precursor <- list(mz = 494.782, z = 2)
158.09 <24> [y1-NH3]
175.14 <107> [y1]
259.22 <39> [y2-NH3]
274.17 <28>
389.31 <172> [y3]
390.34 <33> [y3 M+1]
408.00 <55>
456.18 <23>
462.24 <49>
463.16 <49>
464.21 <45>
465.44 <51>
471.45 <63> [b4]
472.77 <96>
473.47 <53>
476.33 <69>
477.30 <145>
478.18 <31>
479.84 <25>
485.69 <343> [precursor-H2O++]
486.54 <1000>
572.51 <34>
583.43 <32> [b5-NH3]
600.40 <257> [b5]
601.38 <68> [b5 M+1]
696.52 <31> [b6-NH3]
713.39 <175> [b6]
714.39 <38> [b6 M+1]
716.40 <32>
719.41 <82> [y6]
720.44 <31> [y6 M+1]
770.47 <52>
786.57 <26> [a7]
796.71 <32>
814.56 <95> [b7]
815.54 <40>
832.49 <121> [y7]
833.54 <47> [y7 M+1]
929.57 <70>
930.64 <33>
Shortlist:
1) RLSNEITR | 99%
Calculated mass: 987.5461 Da
Intensity explained: 47%
Backbone bonds with an ion: 6 of 7
Order not shown by the fragments: S3-N4

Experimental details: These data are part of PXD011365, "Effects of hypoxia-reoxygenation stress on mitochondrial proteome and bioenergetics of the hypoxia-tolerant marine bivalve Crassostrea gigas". Sample from Magallana gigas. Sample details: material: gill mitochondria. The digesting enzyme was trypsin. Ion dissociation was performed by CID. Low-resolution MS/MS; allow 0.5 m/z on fragment masses.